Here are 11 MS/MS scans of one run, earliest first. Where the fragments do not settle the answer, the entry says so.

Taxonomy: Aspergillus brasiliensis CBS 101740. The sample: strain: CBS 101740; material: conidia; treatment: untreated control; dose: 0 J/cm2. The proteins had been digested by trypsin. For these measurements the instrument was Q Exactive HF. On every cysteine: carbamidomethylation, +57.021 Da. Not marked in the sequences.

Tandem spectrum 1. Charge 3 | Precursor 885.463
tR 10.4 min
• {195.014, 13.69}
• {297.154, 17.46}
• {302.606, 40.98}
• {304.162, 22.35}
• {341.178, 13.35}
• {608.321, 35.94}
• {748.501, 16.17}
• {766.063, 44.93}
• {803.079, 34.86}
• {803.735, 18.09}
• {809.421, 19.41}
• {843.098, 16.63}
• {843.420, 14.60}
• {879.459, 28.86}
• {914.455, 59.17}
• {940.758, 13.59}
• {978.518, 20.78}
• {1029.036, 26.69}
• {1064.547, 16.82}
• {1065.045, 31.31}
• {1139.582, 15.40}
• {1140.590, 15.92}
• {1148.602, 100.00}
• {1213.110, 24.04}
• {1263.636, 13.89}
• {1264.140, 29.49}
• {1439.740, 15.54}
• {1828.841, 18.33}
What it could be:
* KTEPAATKPLASEDTKPSVGGREER | 0.90
Modified residues: none; Calculated mass: 2653.3671 Da
Identified fragments:
304.162	y2
608.321	y11^2+
914.455	y17^2+
978.518	y18^2+
1029.036	y19^2+
1064.547	y20^2+
1148.602	y22^2+
766.063	y22^3+
1213.110	y23^2+
1263.636	y24^2+
1439.740	b14
1139.582	y22-H2O^2+
341.178	b3-H2O
879.459	parent-H2O^3+
1065.045	y20^2+ M+1
1264.140	y24^2+ M+1

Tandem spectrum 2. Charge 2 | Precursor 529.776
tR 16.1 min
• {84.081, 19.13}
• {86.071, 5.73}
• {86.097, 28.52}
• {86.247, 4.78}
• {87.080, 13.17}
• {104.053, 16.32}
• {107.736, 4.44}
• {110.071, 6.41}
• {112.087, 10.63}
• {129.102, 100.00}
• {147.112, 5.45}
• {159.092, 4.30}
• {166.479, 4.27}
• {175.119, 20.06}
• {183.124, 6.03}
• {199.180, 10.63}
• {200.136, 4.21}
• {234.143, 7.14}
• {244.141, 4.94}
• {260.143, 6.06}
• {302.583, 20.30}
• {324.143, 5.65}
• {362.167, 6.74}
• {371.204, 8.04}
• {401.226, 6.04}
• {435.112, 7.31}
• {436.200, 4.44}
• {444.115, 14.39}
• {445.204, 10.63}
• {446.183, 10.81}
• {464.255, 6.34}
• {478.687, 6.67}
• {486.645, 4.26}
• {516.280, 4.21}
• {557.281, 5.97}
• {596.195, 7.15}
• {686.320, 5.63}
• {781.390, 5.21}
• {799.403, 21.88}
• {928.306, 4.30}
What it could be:
* MKLEWHSK | 0.99
Modified residues: none; Calculated mass: 1057.5379 Da
Identified fragments:
147.112	y1
234.143	y2
371.204	y3
557.281	y4
686.320	y5
799.403	y6
464.255	y7^2+
260.143	b2
129.102	y1-H2O
781.390	y6-H2O
84.081	imm. K-NH3
86.097	imm. L/I
104.053	imm. M
110.071	imm. H
159.092	imm. W

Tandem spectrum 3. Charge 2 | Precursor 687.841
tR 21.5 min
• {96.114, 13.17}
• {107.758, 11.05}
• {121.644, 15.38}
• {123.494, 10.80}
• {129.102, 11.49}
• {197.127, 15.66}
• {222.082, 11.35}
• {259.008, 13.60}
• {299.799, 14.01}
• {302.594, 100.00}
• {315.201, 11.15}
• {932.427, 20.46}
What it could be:
* ITVESTDEANPAK | 0.60
Identified fragments:
315.201	y3
932.427	y9
129.102	y1-H2O
197.127	b2-H2O

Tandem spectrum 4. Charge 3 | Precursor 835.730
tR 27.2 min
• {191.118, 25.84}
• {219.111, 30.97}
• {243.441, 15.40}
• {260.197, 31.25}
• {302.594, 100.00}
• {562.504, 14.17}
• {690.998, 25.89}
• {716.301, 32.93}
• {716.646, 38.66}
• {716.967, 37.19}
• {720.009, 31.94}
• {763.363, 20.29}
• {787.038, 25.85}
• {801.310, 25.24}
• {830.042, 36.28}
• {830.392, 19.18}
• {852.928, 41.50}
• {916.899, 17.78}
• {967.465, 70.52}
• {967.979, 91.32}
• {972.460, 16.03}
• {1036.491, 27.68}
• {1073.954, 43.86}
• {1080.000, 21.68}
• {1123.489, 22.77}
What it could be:
* FAESHGGDLPRPHNDSDAQDVLK | 0.90
Modified residues: none; Calculated mass: 2504.1680 Da
Identified fragments:
260.197	y2
852.928	y15^2+
967.465	y18^2+
720.009	y20^3+
219.111	b2
801.310	b8
916.899	b17^2+
1073.954	b20^2+
1123.489	b21^2+
972.460	y9-H2O
191.118	a2
830.042	parent-NH3^3+

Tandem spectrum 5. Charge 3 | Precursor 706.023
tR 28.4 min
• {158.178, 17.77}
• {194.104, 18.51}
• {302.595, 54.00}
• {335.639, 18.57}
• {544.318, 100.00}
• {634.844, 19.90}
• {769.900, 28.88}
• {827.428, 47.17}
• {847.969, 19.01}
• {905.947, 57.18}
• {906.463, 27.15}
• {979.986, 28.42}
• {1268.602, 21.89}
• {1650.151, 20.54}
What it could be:
* SAFGTNGNVGLRDPADPSKGR | 0.90
Modified residues: none; Calculated mass: 2115.0457 Da
Identified fragments:
544.318	y5
827.428	y8
634.844	y12^2+
769.900	y15^2+
905.947	y18^2+

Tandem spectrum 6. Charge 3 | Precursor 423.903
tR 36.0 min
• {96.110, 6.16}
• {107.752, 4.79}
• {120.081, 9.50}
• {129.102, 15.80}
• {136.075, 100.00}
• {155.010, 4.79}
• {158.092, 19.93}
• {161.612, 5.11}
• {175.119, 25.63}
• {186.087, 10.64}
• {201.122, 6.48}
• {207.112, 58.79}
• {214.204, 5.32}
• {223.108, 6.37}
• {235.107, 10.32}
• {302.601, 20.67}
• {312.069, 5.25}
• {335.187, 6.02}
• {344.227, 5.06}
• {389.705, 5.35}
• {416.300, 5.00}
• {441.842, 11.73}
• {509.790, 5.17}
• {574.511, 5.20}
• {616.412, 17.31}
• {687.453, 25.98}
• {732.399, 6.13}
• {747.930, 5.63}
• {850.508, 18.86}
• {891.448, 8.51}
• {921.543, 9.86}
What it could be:
* AYNAYASILKR | 0.99
Modified residues: none; Calculated mass: 1268.6877 Da
Identified fragments:
175.119	y1
416.300	y3
616.412	y5
687.453	y6
344.227	y6^2+
850.508	y7
921.543	y8
235.107	b2
158.092	y1-NH3
509.790	y9-NH3^2+
207.112	a2
186.087	int. NA
201.122	int. SI
136.075	imm. Y

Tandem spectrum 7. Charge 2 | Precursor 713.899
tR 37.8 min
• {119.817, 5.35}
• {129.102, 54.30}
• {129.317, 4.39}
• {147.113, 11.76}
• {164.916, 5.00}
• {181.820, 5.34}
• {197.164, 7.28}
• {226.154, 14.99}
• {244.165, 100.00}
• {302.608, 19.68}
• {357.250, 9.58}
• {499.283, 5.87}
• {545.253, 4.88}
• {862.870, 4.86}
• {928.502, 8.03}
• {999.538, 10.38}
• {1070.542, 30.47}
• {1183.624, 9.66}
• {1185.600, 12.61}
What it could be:
* KLDAANAASLDIPK | 0.90
Modified residues: none; Calculated mass: 1425.7827 Da
Identified fragments:
147.113	y1
244.165	y2
357.250	y3
928.502	y9
999.538	y10
1185.600	y12
499.283	b5
1070.542	b11
1183.624	b12
129.102	y1-H2O
226.154	y2-H2O

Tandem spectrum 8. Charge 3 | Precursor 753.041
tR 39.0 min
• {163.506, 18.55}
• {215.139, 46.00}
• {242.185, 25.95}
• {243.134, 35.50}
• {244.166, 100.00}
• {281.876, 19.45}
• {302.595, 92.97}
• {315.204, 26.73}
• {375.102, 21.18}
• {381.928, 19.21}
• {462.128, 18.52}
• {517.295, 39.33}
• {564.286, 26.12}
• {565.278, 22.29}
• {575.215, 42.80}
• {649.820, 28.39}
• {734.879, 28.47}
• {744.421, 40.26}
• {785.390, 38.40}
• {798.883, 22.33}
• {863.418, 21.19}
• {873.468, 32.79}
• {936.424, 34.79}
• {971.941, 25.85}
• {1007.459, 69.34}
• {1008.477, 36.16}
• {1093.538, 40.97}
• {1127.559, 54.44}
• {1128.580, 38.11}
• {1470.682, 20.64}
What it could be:
* IEDNVHVTQQGYENLTTAPK | 0.90
Modified residues: none; Calculated mass: 2256.1022 Da
Identified fragments:
244.166	y2
315.204	y3
517.295	y5
744.421	y7
873.468	y8
1093.538	y10
243.134	b2
971.941	b17^2+
215.139	a2

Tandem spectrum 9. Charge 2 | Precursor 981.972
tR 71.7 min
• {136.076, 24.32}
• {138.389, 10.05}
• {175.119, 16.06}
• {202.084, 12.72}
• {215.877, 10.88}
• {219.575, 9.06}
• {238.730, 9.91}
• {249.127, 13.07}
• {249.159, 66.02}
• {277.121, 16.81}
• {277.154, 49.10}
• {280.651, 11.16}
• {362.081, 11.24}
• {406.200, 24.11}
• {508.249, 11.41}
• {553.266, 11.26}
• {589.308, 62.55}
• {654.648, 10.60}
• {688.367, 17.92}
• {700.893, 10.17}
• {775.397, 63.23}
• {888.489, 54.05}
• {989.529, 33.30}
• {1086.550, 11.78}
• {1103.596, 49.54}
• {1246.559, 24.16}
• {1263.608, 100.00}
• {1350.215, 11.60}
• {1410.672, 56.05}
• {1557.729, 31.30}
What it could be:
* LYEFFCNTLSVSQQAR | 0.99
Modified residues: only the fixed ones; Calculated mass: 1961.9305 Da
Identified fragments:
175.119	y1
589.308	y5
688.367	y6
775.397	y7
888.489	y8
989.529	y9
1103.596	y10
1263.608	y11
1410.672	y12
1557.729	y13
277.154	b2
406.200	b3
553.266	b4
1086.550	y10-NH3
249.159	a2
136.076	imm. Y

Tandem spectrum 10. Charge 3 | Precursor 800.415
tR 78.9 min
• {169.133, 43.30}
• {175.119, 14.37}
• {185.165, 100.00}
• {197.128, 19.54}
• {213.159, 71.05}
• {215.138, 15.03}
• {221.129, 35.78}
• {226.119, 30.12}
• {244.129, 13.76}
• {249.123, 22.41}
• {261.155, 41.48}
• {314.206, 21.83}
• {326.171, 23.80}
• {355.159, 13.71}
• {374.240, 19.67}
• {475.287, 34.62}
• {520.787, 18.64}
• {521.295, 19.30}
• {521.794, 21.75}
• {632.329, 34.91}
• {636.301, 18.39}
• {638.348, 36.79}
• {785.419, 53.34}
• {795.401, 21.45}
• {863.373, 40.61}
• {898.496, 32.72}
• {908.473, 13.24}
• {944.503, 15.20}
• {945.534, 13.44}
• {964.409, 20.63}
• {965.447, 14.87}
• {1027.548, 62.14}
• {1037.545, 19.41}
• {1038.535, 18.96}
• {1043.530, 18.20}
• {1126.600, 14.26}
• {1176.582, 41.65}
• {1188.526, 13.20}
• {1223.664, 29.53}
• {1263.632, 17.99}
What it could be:
* LVTPEKEYTDPVELFYTLNK | 0.99
Modified residues: none; Calculated mass: 2398.2308 Da
Identified fragments:
261.155	y2
374.240	y3
475.287	y4
638.348	y5
785.419	y6
898.496	y7
1027.548	y8
1126.600	y9
1223.664	y10
1043.530	y17^2+
213.159	b2
314.206	b3
1176.582	b10
244.129	y2-NH3
185.165	a2
169.133	int. PV-CO
197.128	int. PV
215.138	int. TL
326.171	int. PVE

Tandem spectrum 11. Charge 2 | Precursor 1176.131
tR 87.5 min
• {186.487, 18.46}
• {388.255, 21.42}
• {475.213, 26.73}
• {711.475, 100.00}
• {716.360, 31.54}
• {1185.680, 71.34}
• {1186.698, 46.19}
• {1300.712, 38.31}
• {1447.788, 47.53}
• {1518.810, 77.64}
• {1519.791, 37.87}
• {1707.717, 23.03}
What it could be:
* IVDSAFTVAFDPVYDPLLAAVK | 0.90
Modified residues: none; Calculated mass: 2350.2461 Da
Identified fragments:
388.255	y4
711.475	y7
1185.680	y11
1300.712	y12
1447.788	y13
1518.810	y14
716.360	b7-H2O